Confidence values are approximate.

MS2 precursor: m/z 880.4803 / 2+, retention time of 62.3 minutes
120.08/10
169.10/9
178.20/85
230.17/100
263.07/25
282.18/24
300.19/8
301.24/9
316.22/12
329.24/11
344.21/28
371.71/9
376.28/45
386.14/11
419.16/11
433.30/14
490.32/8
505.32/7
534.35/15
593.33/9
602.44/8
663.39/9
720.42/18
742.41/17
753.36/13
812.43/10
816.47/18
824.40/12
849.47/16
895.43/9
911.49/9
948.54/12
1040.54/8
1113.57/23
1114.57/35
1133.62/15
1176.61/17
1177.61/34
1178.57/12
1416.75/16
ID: [TMT6plex]-NPWGQVEWTGK[TMT6plex]
Assignment confidence: secure, 99%
Lower-ranked matches: -
Mods: a TMT 6/10/11-plex tag on the N-terminus and a TMT 6/10/11-plex tag on K11
Formula: C76[13C]8H124N18[15N]2O21
Precursor mass error: +0.1 ppm
Bonds covered: 8 of 10
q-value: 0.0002
Precursor neutral mass: 1758.946 Da
Order taken from the database: P2-W3, G4-Q5
Identified fragments:
376.28: y1
433.30: y2
534.35: y3
720.42: y4
849.47: y5
948.54: y6
1133.62: y8
1416.75: y10
344.21: b1
812.43: b5
911.49: b6
1040.54: b7
316.22: a1
230.17: whole tag

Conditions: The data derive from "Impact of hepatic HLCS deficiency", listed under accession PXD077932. The sample originates from Mus musculus. Sample conditions: run type: fraction series; material: liver; genotype: Hlcs floxed; time: 24 h fasted; tmt mix: eGFP-injected control and iCre-injected Hlcs liver knockout; fraction: 10. The enzyme used for digestion was trypsin. Precursors were fragmented using HCD; instrument: Orbitrap Fusion Lumos.